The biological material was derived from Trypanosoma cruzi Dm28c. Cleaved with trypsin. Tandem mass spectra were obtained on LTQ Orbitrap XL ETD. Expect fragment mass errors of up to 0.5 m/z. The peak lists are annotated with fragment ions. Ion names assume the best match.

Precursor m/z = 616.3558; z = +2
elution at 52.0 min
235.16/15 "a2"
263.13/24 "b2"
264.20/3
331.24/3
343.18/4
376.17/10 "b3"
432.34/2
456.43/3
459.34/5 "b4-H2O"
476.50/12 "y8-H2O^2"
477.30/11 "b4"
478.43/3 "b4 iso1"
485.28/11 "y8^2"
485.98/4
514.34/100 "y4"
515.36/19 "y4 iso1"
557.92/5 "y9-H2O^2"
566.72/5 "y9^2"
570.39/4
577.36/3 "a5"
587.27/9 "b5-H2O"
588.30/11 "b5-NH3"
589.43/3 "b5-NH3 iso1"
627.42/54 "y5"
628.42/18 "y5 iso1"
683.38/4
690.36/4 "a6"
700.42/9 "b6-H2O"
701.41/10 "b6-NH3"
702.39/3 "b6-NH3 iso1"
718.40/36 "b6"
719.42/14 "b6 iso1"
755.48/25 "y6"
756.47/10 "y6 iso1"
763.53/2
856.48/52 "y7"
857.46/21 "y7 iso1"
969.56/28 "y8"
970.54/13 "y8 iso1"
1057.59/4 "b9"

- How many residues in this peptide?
  It has 10 residues.

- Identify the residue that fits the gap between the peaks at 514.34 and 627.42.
  The gap is 113.08, which matches leucine or isoleucine (L/I), residue mass 113.08.

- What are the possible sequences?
  #1 VYITQIPLER 0.99

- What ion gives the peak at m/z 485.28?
  m/z 485.28 represents y8^2, namely the last 8 residues (ITQIPLER), charge 2+.